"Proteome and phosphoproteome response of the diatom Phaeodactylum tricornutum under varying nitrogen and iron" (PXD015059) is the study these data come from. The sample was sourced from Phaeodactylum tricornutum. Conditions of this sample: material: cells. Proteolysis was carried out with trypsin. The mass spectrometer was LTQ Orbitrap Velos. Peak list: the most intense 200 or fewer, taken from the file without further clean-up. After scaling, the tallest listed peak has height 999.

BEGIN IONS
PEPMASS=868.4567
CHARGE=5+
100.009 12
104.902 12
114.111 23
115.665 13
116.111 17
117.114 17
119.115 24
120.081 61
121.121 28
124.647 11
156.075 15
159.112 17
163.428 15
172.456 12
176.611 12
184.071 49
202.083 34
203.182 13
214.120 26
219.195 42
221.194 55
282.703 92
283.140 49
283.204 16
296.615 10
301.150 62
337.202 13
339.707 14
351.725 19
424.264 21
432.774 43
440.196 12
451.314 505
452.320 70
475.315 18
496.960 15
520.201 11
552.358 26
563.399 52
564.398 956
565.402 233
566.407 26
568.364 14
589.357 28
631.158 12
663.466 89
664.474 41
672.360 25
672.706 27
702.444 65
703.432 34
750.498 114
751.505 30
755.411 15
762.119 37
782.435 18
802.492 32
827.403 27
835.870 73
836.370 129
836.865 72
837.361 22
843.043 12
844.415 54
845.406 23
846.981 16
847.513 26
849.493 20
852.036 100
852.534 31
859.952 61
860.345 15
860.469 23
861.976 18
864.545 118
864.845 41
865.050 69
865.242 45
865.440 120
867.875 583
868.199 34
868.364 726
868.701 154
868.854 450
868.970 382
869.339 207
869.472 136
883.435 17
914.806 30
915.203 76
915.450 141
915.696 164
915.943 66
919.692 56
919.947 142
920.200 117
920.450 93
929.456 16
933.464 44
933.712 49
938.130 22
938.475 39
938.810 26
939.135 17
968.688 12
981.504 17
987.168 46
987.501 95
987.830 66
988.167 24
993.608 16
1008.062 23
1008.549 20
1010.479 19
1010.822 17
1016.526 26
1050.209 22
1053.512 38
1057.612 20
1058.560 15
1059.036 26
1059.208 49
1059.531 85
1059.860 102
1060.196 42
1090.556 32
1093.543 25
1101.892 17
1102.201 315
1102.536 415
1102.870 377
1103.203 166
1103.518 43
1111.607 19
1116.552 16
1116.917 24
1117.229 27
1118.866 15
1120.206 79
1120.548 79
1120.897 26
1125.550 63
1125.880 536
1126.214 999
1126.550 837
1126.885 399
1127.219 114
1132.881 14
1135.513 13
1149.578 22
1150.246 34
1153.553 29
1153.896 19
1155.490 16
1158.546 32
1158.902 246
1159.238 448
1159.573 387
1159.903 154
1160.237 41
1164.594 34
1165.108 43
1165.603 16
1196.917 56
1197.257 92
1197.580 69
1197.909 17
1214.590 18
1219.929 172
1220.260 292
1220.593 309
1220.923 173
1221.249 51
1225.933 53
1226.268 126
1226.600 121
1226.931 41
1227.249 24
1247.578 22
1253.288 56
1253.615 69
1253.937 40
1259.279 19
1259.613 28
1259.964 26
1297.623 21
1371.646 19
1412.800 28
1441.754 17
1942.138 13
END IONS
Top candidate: (itraq8)-GLGGIFFDDQNNK(itraq8)TPDEHFAFSEEAVNSVIK(itraq8)
Estimated confidence: 0.99
Formula: C174[13C]21H297N48[15N]3O60; Calculated monoisotopic mass: 4337.2372 Da; Mass error: +2.3 ppm; Cleavages seen: 16 of 30; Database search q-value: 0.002; Protein: coproporphyrinogen oxidase (PTTT1_LOCUS49914, A0A8J9T6A5); Measured neutral mass: 4337.247 Da; Order not fixed by the main ion series: G1-L2, F6-D8, D9-T14, P15-D16, E17-H18, F19-A20, S22-E24
Assigned peaks:
* 114.11 = tag reporter
* 116.11 = tag reporter
* 117.11 = tag reporter
* 119.12 = tag reporter
* 121.12 = tag reporter
* 184.07 = internal NS-H2O
* 202.08 = internal NS
* 214.12 = internal VN
* 282.70 = y2(2+)
* 283.14 = internal VNS-H2O
* 283.20 = y2(2+) 13C
* 301.15 = internal VNS
* 424.26 = y5-NH3(2+)
* 432.77 = y5(2+)
* 451.31 = y1
* 452.32 = y1 13C
* 475.32 = b2
* 564.40 = y2
* 565.40 = y2 13C
* 566.41 = y2 13C2
* 589.36 = b4
* 663.47 = y3
* 664.47 = y3 13C
* 702.44 = b5
* 750.50 = y4
* 751.51 = y4 13C
* 755.41 = y11-NH3(2+)
* 847.51 = y5-NH3
* 864.55 = y5
* 864.85 = p-H2O(5+)
* 865.05 = p-H2O(5+) 13C
* 865.44 = b18(3+)
* 938.13 = b20(3+)
* 987.17 = b21(3+)
* 987.50 = b21(3+) 13C
* 987.83 = b21(3+) 13C2
* 988.17 = b21(3+) 13C3
* 1058.56 = b14(2+)
* 1102.20 = b24(3+)
* 1102.54 = b24(3+) 13C
* 1102.87 = b24(3+) 13C2
* 1103.20 = b24(3+) 13C3
* 1111.61 = b8
* 1125.88 = b25(3+)
* 1126.21 = b25(3+) 13C
* 1126.55 = b25(3+) 13C2
* 1126.89 = b25(3+) 13C3
* 1158.90 = b26(3+)
* 1159.24 = b26(3+) 13C
* 1159.57 = b26(3+) 13C2
* 1159.90 = b26(3+) 13C3
* 1164.59 = b16(2+)
* 1196.92 = b27(3+)
* 1197.26 = b27(3+) 13C
* 1225.93 = b28(3+)
* 1226.27 = b28(3+) 13C
* 1226.60 = b28(3+) 13C2
* 1226.93 = b28(3+) 13C3